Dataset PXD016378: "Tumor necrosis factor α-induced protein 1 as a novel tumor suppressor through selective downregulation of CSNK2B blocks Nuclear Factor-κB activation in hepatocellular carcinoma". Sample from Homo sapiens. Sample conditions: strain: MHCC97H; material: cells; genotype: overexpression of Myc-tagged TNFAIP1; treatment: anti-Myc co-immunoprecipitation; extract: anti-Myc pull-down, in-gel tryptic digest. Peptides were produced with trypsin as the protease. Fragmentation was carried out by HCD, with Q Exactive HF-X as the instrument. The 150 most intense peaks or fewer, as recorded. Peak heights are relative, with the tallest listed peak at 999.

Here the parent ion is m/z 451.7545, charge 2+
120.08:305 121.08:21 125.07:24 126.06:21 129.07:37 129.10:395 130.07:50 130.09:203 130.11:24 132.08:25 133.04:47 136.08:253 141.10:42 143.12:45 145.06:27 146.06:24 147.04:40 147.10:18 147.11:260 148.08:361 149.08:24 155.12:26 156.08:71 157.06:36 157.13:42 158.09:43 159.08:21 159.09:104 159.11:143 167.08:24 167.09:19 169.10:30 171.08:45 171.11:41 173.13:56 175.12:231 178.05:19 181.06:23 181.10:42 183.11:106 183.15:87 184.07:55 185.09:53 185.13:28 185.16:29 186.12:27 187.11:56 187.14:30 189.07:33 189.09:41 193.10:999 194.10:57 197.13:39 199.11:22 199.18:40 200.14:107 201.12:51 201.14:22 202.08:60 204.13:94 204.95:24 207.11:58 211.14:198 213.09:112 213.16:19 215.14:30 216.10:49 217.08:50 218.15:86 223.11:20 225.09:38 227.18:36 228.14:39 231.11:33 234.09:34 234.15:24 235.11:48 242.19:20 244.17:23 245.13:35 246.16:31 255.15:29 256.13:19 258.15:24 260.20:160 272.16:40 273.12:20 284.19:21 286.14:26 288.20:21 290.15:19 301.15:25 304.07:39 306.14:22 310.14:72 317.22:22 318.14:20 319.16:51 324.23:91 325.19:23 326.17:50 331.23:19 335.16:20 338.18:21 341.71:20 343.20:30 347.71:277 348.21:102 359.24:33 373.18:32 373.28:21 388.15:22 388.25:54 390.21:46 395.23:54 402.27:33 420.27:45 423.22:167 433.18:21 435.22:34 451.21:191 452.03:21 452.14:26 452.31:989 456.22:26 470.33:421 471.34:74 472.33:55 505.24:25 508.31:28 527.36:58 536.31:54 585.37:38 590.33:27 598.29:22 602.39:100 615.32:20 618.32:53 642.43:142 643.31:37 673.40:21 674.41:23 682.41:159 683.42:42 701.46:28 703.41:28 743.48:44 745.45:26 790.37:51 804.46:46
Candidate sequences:
1. (+57.02)-YPDPLIK: 90%
Formula: C43H67N9O12
Precursor error: +3.9 ppm
Backbone bonds with an ion: 6 of 6
Measured neutral mass: 901.494 Da
Assignments: 147.11 = y1, 260.20 = y2, 373.28 = y3, 470.33 = y4, 682.41 = y6, 341.71 = y6++, 318.14 = b2, 433.18 = b3, 643.31 = b5, 129.10 = y1-H2O, 130.09 = y1-NH3, 242.19 = y2-H2O, 193.10 = a1, 290.15 = a2, 615.32 = a5, 310.14 = int. PDP, 324.23 = int. PLI, 326.17 = int. DPL, 423.22 = int. PDPL, 536.31 = int. PDPLI, 136.08 = imm. Y, 130.11 = y1-H2O 13C, 194.10 = a1 13C, 471.34 = y4 13C, 683.42 = y6 13C